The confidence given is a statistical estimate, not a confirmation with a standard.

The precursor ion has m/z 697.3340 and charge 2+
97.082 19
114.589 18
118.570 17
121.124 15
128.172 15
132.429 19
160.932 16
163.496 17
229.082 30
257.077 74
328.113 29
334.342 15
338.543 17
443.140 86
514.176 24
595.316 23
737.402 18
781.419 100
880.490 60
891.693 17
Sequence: [Delta:H(2)C(2)]-DDADAVSVTFTAR
Est. probability: 90%
Theoretical neutral mass: 1392.6521 Da
Share of listed intensity explained: 68%
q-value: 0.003
Observed mass: 1392.653 Da
Residues whose order the peaks leave open: D1-D2, S7-V8, T9-R13
Interpreted peaks: [(229.082, "a2"), (257.077, "b2"), (328.113, "b3"), (443.140, "b4"), (514.176, "b5"), (595.316, "y5"), (781.419, "y7"), (880.490, "y8")]

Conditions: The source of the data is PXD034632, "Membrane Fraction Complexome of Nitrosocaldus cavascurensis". Derived from Candidatus Nitrosocaldus cavascurensis. Conditions of this sample: material: cell membrane fraction; medium: freshwater medium with 1 mM ammonium chloride and 1 mM pyruvate; setting: bioreactor batch culture at 68 °C, pH 7.0; extract: n-dodecyl-beta-D-maltoside solubilized membrane proteins, blue-native PAGE gel bands. Protease for the digest: trypsin. Mass spectrometer: Q Exactive HF. Where isotope peaks gave a fragment's charge, it was converted to its singly charged m/z.